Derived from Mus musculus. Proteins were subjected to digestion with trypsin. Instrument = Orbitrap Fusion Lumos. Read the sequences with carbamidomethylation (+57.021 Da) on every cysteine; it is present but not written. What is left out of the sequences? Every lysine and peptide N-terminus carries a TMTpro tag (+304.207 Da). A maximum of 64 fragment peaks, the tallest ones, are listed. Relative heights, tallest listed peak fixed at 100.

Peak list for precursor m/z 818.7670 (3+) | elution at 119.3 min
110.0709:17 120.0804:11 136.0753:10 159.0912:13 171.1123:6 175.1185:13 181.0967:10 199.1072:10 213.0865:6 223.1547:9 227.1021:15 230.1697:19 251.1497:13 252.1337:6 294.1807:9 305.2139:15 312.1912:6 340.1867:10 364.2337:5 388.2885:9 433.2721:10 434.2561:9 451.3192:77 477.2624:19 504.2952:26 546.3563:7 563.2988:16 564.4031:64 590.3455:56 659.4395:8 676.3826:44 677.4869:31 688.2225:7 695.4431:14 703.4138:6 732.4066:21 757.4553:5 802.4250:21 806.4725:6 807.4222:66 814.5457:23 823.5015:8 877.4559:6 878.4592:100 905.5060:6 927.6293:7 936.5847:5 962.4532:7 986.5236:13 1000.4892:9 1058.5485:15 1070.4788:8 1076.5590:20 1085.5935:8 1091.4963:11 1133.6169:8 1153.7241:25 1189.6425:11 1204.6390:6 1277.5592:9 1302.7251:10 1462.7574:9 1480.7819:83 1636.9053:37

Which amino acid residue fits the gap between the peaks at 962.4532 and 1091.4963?
Between the peaks lies a gap of 129.0431, matching glutamate (E), for which the residue mass is 129.0426.

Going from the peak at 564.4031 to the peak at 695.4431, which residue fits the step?
A gap of 131.0400 fits methionine (M), residue mass 131.0405.

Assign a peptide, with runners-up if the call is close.
GDLPDCEADQLLQMIK - almost certain

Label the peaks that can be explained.
305.21	tag ion
451.32	y1
477.26	b2
564.40	y2
590.35	b3
688.22	int PDCEAD
695.44	y3
802.43	b5
806.47	y4-NH3
823.50	y4
936.58	y5
962.45	b6
1091.50	b7
1277.56	b9
Probably co-isolated: EELMAPTLLPELHLLK, 3+, precursor 819.15. Ions: b2 563.30, b3 676.38, y3 677.49, b4 807.42, y4 814.55, b5 878.46, y5 927.63, b7 1076.56, y7 1153.72, b8 1189.64, b9 1302.73